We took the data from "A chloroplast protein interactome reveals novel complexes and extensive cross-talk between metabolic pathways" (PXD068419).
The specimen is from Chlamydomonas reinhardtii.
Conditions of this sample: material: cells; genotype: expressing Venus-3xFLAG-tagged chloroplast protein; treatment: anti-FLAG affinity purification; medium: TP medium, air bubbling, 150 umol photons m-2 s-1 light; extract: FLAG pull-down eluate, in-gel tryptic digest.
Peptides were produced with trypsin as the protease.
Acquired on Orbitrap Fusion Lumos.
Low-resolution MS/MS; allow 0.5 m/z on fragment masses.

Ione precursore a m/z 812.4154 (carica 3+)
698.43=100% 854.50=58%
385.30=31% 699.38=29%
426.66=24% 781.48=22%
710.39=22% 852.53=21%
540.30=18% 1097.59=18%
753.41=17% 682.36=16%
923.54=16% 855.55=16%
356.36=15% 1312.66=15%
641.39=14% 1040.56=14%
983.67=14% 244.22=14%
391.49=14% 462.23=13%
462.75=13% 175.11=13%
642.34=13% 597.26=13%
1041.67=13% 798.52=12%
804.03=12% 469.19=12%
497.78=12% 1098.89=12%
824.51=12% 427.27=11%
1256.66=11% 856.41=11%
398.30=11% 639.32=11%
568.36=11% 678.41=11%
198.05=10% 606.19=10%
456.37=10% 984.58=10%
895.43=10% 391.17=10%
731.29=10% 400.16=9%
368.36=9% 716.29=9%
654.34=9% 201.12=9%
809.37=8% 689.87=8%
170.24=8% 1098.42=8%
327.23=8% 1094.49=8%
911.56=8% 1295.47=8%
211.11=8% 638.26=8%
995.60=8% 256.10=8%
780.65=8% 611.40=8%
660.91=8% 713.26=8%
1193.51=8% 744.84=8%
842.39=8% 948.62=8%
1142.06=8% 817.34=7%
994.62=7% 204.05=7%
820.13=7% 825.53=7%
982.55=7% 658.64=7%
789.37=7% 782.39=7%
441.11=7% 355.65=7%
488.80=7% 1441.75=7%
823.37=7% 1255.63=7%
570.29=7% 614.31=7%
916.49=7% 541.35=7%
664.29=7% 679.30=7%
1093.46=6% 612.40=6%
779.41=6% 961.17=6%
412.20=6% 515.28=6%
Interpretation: VPGTAAAAAAAAAEGGTGGEGVGGQAPLR - firm
Modifications: none
Formula: C101H167N33O37
Theoretical neutral mass: 2434.2201 Da
Error: +1.8 ppm
Intensity explained: 46%
From protein: Intron-binding protein aquarius (CHLRE_06g300750v5, A0A2K3DR41)
Location: 1064-1092
Species: Chlamydomonas reinhardtii
Stretches of unproven order: V1-A7, G16-T17, G24-Q25, P27-L28
Annotated peaks:
- y1, 175.11
- y3, 385.30
- y4, 456.37
- y6, 641.39
- y7, 698.43
- y9, 854.50
- y10, 983.67
- y11, 1040.56
- y12, 1097.59
- y14, 1255.63
- y15, 1312.66
- y16, 1441.75
- b7, 568.36
- b8, 639.32
- b9, 710.39
- b10, 781.48
- b11, 852.53
- b12, 923.54
- b13, 994.62
- b21^2+, 820.13
- y8-18, 779.41
- b17-18^2+, 660.91
- a4, 327.23
- a5, 398.30
- a8, 611.40
- a10, 753.41
- a11, 824.51
- y7 M+1, 699.38
- y9 M+1, 855.55
- y10 M+1, 984.58
- y12 M+1, 1098.42